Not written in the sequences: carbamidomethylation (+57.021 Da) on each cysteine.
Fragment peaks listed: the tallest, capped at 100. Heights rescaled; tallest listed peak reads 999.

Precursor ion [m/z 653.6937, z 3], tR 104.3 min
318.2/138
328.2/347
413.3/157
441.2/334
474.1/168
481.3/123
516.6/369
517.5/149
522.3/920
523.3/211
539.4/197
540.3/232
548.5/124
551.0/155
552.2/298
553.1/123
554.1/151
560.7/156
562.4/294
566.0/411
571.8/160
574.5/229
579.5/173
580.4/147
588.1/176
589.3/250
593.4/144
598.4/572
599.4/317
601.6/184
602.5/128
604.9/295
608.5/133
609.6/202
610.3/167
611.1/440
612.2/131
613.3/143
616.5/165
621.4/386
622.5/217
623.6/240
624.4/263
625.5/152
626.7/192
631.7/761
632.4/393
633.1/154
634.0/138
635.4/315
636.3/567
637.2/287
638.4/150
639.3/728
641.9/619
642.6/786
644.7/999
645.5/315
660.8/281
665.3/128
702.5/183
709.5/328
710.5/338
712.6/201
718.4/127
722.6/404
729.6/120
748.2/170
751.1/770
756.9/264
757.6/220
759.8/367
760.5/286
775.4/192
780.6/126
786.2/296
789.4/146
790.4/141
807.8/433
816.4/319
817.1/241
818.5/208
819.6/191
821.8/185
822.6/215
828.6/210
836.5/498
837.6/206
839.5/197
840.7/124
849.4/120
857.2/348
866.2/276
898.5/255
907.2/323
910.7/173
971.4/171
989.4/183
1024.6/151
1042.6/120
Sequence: LDVIGNNIANVNTVGFK[Carbamyl]K
Probability correct: 0.90
PTMs: carbamylation on K17; Theoretical neutral mass: 1958.0585 Da; Cleavages seen: 10 of 17; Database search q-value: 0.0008; Source protein: Flagellar basal-body rod protein FlgG (flgG, P23446); Protein positions: 19-36; Observed mass: 1958.059 Da; Order not fixed by the main ion series: L1-D2, G5-I8, A9-N10, N12-T13, G15-F16
Annotated peaks:
- y2, 318.2
- b3, 328.2
- b4, 441.2
- y4, 522.3
- y4 13C, 523.3
- b11^2+, 562.4
- y5, 621.4
- b14-18^2+, 710.5
- y14^2+, 759.8
- y15^2+, 816.4
- y7, 836.5
- y7 13C, 837.6
- b8, 839.5
- b8 13C, 840.7
- y16^2+, 866.2
- b17^2+, 907.2
- b10, 1024.6

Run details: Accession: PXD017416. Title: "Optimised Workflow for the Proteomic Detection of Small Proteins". Species sampled: Bacillus subtilis subsp. subtilis str. 168. Conditions of this sample: strain: 168 trp+; material: cells; extract: Lys-C digest; method: LTQ Orbitrap Elite, CID. Fragmentation used: CID. Fragment tolerance: 0.5 m/z.